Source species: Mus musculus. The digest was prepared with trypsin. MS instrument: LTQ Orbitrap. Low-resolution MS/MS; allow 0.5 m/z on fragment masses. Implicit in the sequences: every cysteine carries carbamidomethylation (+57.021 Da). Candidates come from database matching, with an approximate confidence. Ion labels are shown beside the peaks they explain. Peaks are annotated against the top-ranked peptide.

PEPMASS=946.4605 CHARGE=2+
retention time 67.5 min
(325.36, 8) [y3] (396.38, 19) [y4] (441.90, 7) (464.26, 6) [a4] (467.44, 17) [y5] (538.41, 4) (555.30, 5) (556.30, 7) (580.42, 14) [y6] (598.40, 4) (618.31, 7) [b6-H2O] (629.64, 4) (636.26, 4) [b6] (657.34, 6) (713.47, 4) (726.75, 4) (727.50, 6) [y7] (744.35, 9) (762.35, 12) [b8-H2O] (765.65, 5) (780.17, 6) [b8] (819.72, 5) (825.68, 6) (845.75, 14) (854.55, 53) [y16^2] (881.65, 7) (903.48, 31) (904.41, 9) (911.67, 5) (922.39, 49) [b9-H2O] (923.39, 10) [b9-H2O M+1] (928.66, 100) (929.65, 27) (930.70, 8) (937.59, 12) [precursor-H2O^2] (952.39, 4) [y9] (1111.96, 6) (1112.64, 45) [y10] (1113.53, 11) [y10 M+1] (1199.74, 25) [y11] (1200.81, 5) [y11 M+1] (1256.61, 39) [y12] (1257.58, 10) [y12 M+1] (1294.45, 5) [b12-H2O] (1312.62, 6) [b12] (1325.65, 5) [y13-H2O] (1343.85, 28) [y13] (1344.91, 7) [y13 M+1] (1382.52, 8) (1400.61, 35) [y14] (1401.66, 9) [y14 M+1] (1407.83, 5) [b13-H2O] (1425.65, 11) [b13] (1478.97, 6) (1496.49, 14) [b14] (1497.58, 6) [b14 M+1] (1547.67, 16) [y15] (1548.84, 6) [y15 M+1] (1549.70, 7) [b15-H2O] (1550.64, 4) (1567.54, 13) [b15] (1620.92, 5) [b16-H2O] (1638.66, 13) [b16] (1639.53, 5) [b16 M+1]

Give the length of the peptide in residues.
18 residues.

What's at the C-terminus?
That is lysine (K).

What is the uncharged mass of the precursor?
Subtract 1.00728 from the m/z and multiply the result by 2: 1890.906 Da.

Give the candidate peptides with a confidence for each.
IACFGSGSCPQFLAAATK[+6.0201] (99%)

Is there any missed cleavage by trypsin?
Count: 0.